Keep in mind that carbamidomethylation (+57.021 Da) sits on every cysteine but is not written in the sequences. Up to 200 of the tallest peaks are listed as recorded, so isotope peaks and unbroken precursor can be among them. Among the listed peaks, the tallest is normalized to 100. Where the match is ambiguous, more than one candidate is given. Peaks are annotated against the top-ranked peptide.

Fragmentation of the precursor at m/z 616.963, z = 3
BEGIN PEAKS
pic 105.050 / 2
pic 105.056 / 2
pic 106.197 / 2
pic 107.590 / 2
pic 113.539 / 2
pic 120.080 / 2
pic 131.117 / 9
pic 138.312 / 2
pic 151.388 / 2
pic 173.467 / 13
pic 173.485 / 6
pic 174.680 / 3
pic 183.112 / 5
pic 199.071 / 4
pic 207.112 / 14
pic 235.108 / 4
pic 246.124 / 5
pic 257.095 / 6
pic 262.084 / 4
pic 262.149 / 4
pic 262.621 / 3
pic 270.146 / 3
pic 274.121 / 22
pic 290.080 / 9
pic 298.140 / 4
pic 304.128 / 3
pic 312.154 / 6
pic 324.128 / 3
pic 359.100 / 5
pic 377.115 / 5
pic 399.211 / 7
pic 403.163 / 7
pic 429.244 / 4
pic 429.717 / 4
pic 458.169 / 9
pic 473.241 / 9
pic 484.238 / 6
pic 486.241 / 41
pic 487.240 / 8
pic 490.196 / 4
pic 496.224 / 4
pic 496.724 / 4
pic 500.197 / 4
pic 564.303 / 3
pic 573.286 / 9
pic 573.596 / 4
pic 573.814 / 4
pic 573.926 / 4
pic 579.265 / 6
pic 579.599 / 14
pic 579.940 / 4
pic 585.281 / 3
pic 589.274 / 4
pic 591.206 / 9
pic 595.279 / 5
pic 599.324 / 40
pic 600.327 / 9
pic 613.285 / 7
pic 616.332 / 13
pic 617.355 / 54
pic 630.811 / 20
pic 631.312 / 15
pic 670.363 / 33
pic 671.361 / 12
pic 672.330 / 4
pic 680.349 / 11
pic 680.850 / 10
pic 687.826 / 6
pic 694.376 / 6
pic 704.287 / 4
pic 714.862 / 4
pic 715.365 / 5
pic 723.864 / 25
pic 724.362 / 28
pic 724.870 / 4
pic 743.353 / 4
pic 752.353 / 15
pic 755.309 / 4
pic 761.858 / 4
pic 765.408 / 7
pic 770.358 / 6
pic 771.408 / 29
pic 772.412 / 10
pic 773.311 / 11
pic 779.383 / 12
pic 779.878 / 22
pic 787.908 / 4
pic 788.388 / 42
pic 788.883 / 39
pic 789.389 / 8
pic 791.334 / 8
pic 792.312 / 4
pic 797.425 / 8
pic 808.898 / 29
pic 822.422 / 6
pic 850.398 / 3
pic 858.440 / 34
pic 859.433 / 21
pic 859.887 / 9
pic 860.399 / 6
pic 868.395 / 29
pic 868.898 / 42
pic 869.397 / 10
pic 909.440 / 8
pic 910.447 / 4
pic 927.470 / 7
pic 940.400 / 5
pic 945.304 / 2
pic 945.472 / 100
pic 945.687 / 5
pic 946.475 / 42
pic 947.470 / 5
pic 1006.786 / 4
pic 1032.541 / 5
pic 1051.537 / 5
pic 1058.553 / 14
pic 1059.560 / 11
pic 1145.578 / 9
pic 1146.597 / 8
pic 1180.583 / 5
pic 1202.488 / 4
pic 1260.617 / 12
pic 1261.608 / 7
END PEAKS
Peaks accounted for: 235.108 [y4-NH3 2+], 246.124 [a2], 262.084 [int(CE-CO)], 262.149 [y2], 274.121 [b2], 290.080 [int(CE)], 399.211 [y3], 403.163 [b3], 429.717 [y8 2+], 473.241 [y9 2+], 486.241 [y4], 487.240 [y4 isotope], 490.196 [b4], 579.265 [y16 3+], 599.324 [y5], 600.327 [y5 isotope], 630.811 [y12 2+], 631.312 [y12 2+ isotope], 670.363 [y6], 671.361 [y6 isotope], 680.349 [y13 2+], 680.850 [y13 2+ isotope], 704.287 [b6], 714.862 [y14-H2O 2+], 715.365 [y14-H2O 2+ isotope], 723.864 [y14 2+], 724.362 [y14 2+ isotope], 724.870 [y14 2+ 2nd isotope], 771.408 [y7], 772.412 [y7 isotope], 773.311 [b7-H2O], 779.383 [y15-H2O 2+], 779.878 [y15-NH3 2+], 788.388 [y15 2+], 788.883 [y15 2+ isotope], 789.389 [y15 2+ 2nd isotope], 791.334 [b7], 858.440 [y8], 859.887 [y16-NH3 2+], 868.395 [y16 2+], 868.898 [y16 2+ isotope], 869.397 [y16 2+ 2nd isotope], 927.470 [y9-H2O], 945.472 [y9], 946.475 [y9 isotope], 1058.553 [y10], 1059.560 [y10 isotope], 1145.578 [y11], 1260.617 [y12]
Assignment: ICESVDSISSTAISHSR
Match confidence: very strong
Formula: C74H125N23O30S | Calculated monoisotopic mass: 1847.8683 Da | Share of listed intensity explained: 64% | Bonds covered: 15 of 16 | Order not fixed by the main ion series: S16-R17

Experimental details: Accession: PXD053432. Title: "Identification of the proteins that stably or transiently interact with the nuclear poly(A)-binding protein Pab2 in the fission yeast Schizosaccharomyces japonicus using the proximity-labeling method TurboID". This sample is of Schizosaccharomyces japonicus origin. The peptides come from proteins digested with trypsin. Precursors were fragmented using HCD; instrument: Orbitrap Fusion.